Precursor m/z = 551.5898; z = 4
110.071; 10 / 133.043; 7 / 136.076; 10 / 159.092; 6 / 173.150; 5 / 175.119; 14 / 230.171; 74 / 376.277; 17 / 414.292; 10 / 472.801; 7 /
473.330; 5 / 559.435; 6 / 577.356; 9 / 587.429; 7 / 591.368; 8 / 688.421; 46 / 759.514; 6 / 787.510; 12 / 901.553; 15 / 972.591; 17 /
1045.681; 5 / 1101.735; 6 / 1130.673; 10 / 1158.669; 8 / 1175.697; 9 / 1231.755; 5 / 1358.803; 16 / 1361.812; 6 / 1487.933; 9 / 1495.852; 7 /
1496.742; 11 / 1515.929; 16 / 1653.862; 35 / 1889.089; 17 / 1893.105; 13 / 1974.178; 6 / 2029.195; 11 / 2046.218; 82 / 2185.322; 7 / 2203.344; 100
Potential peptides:
- (+229.16)-K(+229.16)AENAWK(+229.16)PSQK(+229.16) [high]
Mods: a TMT 6/10/11-plex tag on the N-terminus, a TMT 6/10/11-plex tag on K1, a TMT 6/10/11-plex tag on K7 and a TMT 6/10/11-plex tag on K11
Chemical formula: C89[13C]16H171N21[15N]4O25
Intensity explained: 55%
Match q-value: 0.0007
From protein: Eukaryotic translation initiation factor 4 gamma 3 (EIF4G3, O43432)
Protein positions: 728-738
Organism: Homo sapiens
Measured neutral mass: 2202.330 Da
Order taken from the database: A2-E3, S9-Q10
Peak annotations: immonium W at 159.092 | whole tag at 230.171 | y1 at 376.277 | a1 at 559.435 | b1 at 587.429 | y3 at 591.368 | y4 at 688.421 | a3 at 759.514 | b3 at 787.510 | b4 at 901.553 | b5 at 972.591 | y5 at 1045.681 | a6 at 1130.673 | b6 at 1158.669 | y6 at 1231.755 | a7 at 1487.933 | b7 at 1515.929 | parent at 2203.344

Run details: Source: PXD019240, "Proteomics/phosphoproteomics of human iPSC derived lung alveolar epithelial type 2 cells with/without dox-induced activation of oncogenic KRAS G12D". The sample was sourced from Homo sapiens. Sample details: strain: iPSC line with NKX2-1 GFP and SFTPC tdTomato reporters; material: iPSC-derived alveolar epithelial type 2 cells; genotype: doxycycline-inducible KRAS G12D in AAVS1; extract: whole proteome; tmt mix: doxycycline vs vehicle. Peptides were generated by digestion with trypsin. Spectrometer: Q Exactive HF-X. Fragment peaks have been charge-reduced to 1+ wherever their charge could be determined.